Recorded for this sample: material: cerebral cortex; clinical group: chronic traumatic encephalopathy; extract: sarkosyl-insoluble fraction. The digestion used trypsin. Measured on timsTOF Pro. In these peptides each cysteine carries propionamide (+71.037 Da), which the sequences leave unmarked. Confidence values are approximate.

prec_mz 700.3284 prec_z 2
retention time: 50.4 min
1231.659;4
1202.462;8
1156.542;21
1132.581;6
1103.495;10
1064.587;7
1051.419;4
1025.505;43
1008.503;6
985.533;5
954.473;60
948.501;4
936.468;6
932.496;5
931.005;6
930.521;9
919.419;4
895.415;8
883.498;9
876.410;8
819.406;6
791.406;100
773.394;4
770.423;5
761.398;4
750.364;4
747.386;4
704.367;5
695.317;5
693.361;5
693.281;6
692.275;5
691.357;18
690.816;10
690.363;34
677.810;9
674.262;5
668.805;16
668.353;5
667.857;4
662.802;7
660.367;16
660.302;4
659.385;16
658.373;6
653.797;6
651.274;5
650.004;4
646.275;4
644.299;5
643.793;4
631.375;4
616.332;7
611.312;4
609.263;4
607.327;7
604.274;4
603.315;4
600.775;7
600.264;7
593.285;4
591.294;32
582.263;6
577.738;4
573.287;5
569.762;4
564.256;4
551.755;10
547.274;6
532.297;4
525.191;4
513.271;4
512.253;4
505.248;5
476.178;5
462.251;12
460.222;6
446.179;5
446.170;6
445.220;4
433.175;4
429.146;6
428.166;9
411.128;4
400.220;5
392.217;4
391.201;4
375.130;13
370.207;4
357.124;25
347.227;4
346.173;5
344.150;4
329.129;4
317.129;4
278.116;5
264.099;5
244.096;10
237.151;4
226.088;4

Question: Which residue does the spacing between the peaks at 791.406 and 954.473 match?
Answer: Gap of 163.067 observed, consistent with residue mass 163.063 for tyrosine (Y).

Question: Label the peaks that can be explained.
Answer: b2 (244.096), internal NMA (317.129), b3-H2O (357.124), b3 (375.130), b4-H2O (428.166), b4-NH3 (429.146), y3-NH3 (445.220), b4 (446.170), y3 (462.251), y9-H2O^2+ (569.762), y4-H2O (573.287), y4 (591.294), y5 (690.363), b6-H2O (692.275), y6-H2O (773.394), y6 (791.406), y7-H2O (936.468), y7 (954.473), y8 (1025.505), y9 (1156.542)

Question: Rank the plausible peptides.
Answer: ENMAYTVECLR, secure

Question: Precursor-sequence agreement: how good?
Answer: The theoretical m/z is 700.3209, which gives an error of +10.8 ppm.

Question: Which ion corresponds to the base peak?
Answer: The ion y6 gives the peak at m/z 791.406; it corresponds to the last 6 residues (TVECLR), charge 1+.